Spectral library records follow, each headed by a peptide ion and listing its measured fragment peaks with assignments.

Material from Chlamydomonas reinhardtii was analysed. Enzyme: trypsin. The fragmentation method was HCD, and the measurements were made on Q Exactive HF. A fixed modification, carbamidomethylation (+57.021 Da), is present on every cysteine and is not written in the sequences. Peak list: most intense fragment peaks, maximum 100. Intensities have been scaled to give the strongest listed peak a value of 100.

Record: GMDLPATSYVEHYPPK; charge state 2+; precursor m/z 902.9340
110.072 14.5 immonium H; 113.071 10.3; 120.081 9.8; 127.039 7.6; 129.056 7.0; 129.091 5.8; 129.102 17.4 y1-H2O; 131.070 13.1;
136.076 8.9 immonium Y; 145.050 8.8; 147.102 64.8; 147.113 9.5 y1; 149.081 12.3; 161.075 12.1 a2; 169.098 10.9; 169.112 5.7;
175.118 11.9; 189.069 38.4 b2; 201.123 12.2; 205.107 13.0; 240.045 7.1; 244.166 17.0 y2; 304.096 100.0 b3; 310.695 6.4;
323.208 8.3 y3-H2O; 330.776 6.7; 341.217 60.4 y3; 439.054 8.9; 456.229 11.6; 515.844 7.6; 532.270 7.4; 571.254 7.9;
572.267 9.2; 694.844 14.9 y12^2+; 695.344 17.3 y12^2+ isotope; 732.414 8.8; 750.384 7.4; 770.361 9.8; 841.393 8.9; 857.413 9.6;
869.443 8.9 y7; 885.403 20.2; 886.419 11.0; 1004.447 12.9; 1020.472 10.2; 1041.562 25.1; 1048.471 29.5; 1119.540 9.7 y9;
1133.580 7.8; 1162.550 7.7; 1220.601 15.2 y10; 1221.585 7.4; 1348.677 12.5; 1388.680 38.3 y12; 1389.652 17.2; 1586.175 10.0
ID confidence: high, 99%

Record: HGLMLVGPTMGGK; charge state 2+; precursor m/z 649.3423
104.053 6.9 immonium M; 110.072 100.0 immonium H; 110.078 1.2; 115.695 1.7; 116.072 1.5; 120.081 2.2; 122.071 2.6; 129.102 14.6 y1-H2O;
130.086 7.4 y1-NH3; 131.118 1.7; 136.075 4.0; 138.066 3.9; 141.603 1.5; 145.050 2.2; 147.101 6.9; 147.113 10.2 y1;
155.082 2.1 internal GP; 156.077 2.0; 159.091 2.2; 167.093 9.6 a2; 169.134 3.9; 171.113 4.7 internal GL; 173.129 12.1; 175.119 5.4;
181.097 2.1 internal PT-H2O; 186.123 2.8 y2-H2O; 195.088 62.9 b2; 199.107 1.6 internal PT; 199.180 3.8; 201.123 3.5; 204.134 13.0 y2; 215.139 1.7;
217.137 4.2 internal LM-CO; 223.156 2.9; 227.174 1.9; 228.134 2.6; 238.118 2.0 internal GPT-H2O; 243.131 2.7; 245.131 5.0 internal LM; 246.867 1.7;
251.150 4.8; 256.128 4.6 internal GPT; 261.156 26.5 y3; 270.182 4.4 internal LVG; 276.166 4.0; 280.176 2.3 a3; 290.161 27.6 b3-H2O; 302.151 7.6 internal GLM;
308.172 30.6 b3; 332.138 2.0; 358.216 1.9 internal LML; 359.174 3.3; 368.192 2.1; 369.154 1.6; 387.245 2.3; 392.196 14.4 y4;
401.221 2.2 internal MLVG; 411.215 5.1 a4; 415.236 3.4 internal GLML; 439.213 17.6 b4; 493.242 3.9 y5; 520.327 2.1; 524.299 7.0 a5; 538.280 2.8;
552.298 12.6 b5; 590.296 13.5 y6; 623.369 4.9 a6; 629.305 4.9 y7-H2O; 636.277 3.8; 637.268 2.7; 640.333 4.3 precursor-H2O^2+; 647.318 41.4 y7;
651.362 11.4 b6; 708.383 6.0 b7; 722.284 3.1; 746.386 22.0 y8; 751.310 2.5; 859.466 10.5 y9; 861.467 2.0; 906.493 3.1 b9;
914.363 4.0; 915.367 6.3; 973.510 2.0; 990.511 13.0 y10; 1028.446 4.6; 1103.587 5.5 y11; 1160.627 14.5 y12; 1161.604 6.8
ID confidence: high, 99%

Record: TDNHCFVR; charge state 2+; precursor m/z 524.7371
101.071 21.7; 104.053 25.2; 106.049 11.2; 110.072 75.5 immonium H; 112.087 14.3 immonium R-NH3; 115.087 13.5; 116.071 13.9; 120.081 56.7 immonium F;
129.066 12.4; 129.102 78.9; 130.086 19.7; 136.075 9.8; 141.102 30.9; 147.113 87.2; 154.097 12.7; 155.082 15.2;
157.108 10.2 y1-H2O; 158.090 16.5 y1-NH3; 166.086 10.8; 169.097 42.7; 169.133 10.0; 171.076 25.3; 171.113 43.7; 172.108 13.3;
175.119 100.0 y1; 178.053 41.2; 181.097 8.9; 182.093 20.5; 183.076 8.5; 185.092 11.3; 189.087 14.9 a2; 199.108 30.5;
203.121 29.2; 207.087 10.1; 217.081 12.1 b2; 217.137 54.8; 219.131 27.2; 226.155 38.8; 235.082 11.1; 239.113 8.8;
240.133 13.8; 244.165 22.7; 245.132 58.2; 247.127 47.0; 249.123 27.9; 252.110 33.5; 255.144 9.2; 260.143 11.3;
262.141 11.3; 277.117 8.6; 278.153 71.3; 280.150 70.0; 311.133 16.9; 311.169 9.2; 347.181 12.3; 359.676 39.4 y5^2+;
368.156 20.4; 382.207 11.0; 390.208 10.8; 390.666 16.2; 393.235 13.0; 399.672 28.1; 408.184 21.0 y6-NH3^2+; 411.193 9.4;
416.698 29.8 y6^2+; 421.256 28.9 y3; 425.760 46.8; 440.193 8.4; 440.260 24.7; 462.195 8.8; 465.698 12.5 y7-NH3^2+; 469.313 17.7;
474.210 10.4 y7^2+; 503.235 13.0; 507.217 9.6; 515.759 16.0; 516.253 18.2; 517.257 31.5; 532.246 10.3; 540.350 8.8;
576.280 11.0; 581.286 70.0 y4; 593.304 53.9; 603.284 15.3; 608.351 28.7; 611.386 10.0; 646.324 8.3; 674.319 12.2;
682.425 30.7; 684.360 10.0; 718.340 26.2 y5; 721.363 34.2; 753.459 21.9; 775.357 39.1; 821.371 19.2; 832.393 22.0 y6;
833.386 14.3; 849.421 16.4; 850.528 35.4; 904.390 10.9
ID confidence: high, 99%

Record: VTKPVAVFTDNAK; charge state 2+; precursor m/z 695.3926
101.071 3.6; 109.029 3.3; 110.072 16.4; 113.782 2.1; 115.087 3.7; 120.081 4.3 immonium F; 127.039 5.8; 127.048 2.2;
128.108 2.7; 129.056 2.4; 129.066 2.7; 129.102 100.0 y1-H2O; 130.086 4.4 y1-NH3; 136.076 5.5; 141.066 2.6; 141.102 4.4;
143.118 3.6; 145.050 12.8; 145.060 3.7; 145.085 2.2; 147.101 20.4; 147.113 8.4 y1; 157.062 2.3; 157.134 3.8;
158.093 4.4; 159.077 2.2; 159.091 3.4; 163.060 4.7; 167.093 2.9; 169.097 2.7; 169.134 7.7; 171.113 3.0;
171.215 2.2; 173.129 10.4 a2; 175.071 5.3; 175.119 14.7; 180.086 3.1; 183.065 6.2; 185.164 2.3; 189.112 2.5;
197.128 7.8; 197.802 2.1; 200.139 6.3 y2-H2O; 201.075 5.0; 201.123 10.2 b2; 204.134 2.6; 212.139 5.1; 218.150 3.7 y2;
219.087 5.1; 223.001 2.2; 228.134 3.8; 229.330 2.3; 230.150 14.8; 235.081 2.7; 240.134 4.4; 255.123 4.1;
268.165 6.2; 270.147 4.6; 282.219 4.0; 283.105 2.9; 289.127 2.3; 291.143 4.9; 309.154 2.8; 311.173 2.8;
332.195 5.4 y3; 339.238 2.9; 343.165 2.3; 347.169 6.0; 367.233 3.8; 383.191 5.4; 414.200 2.8; 435.742 2.8;
436.246 3.8; 447.218 2.6 y4; 527.378 2.5; 548.264 3.8 y5; 586.811 3.2 b11^2+; 595.331 4.5 y11^2+; 595.833 4.9 y11^2+ isotope; 603.275 2.6;
607.318 4.3; 631.388 9.6; 632.365 2.4; 687.385 2.8; 702.405 3.2; 703.392 3.6; 745.418 2.6; 794.398 5.1 y7;
795.390 2.9; 842.510 6.4 b8; 865.433 9.3 y8; 870.477 14.7; 871.484 22.0; 872.475 5.9; 902.779 2.8; 964.500 3.2 y9;
1015.530 6.4; 1017.471 3.1; 1061.565 30.1 y10; 1102.555 7.9
ID confidence: high, 99%